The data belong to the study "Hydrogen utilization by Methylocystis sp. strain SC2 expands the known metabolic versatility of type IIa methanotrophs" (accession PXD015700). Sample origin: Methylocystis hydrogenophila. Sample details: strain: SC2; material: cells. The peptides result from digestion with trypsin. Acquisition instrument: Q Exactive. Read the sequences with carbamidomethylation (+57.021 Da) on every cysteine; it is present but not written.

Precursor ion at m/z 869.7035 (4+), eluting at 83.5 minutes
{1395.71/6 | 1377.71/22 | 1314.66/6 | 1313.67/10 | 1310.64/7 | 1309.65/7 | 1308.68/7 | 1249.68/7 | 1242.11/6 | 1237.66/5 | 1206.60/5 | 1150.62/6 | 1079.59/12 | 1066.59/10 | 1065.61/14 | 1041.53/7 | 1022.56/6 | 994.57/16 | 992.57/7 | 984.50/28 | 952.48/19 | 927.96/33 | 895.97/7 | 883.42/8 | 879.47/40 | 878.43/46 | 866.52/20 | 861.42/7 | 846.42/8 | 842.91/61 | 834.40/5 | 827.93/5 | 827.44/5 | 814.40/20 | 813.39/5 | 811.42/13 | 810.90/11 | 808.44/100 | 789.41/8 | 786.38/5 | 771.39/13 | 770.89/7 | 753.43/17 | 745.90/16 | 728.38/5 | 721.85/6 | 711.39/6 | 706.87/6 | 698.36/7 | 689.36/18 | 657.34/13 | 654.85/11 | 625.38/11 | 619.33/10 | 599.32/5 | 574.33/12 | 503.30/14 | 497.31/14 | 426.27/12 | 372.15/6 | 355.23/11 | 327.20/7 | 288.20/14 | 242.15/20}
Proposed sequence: AVALAAQQIQAGDASIIVAGGQESM(ox)SLAPHASQLR
Confidence: 0.99
Mods: oxidation on M25
Chemical formula: C147H247N45O50S
Error: -1.2 ppm
Explained intensity: 73%
Cleavages seen: 27 of 34
Precursor neutral mass: 3474.785 Da
Identified fragments: 288.20 [y2], 503.30 [y4], 574.33 [y5], 711.39 [y6], 808.44 [y7], 879.47 [y8], 992.57 [y9], 1079.59 [y10], 1313.67 [y12], 657.34 [y12^2], 721.85 [y13^2], 814.40 [y15^2], 842.91 [y16^2], 878.43 [y17^2], 927.96 [y18^2], 984.50 [y19^2], 242.15 [b3], 355.23 [b4], 426.27 [b5], 497.31 [b6], 625.38 [b7], 753.43 [b8], 866.52 [b9], 994.57 [b10], 1065.61 [b11], 1237.66 [b13], 1308.68 [b14], 1395.71 [b15], 810.90 [y16-CH4SO^2], 834.40 [y16-NH3^2], 846.42 [y17-CH4SO^2], 895.97 [y18-CH4SO^2], 1377.71 [b15-H2O], 327.20 [ALAA internal], 372.15 [QAGD internal]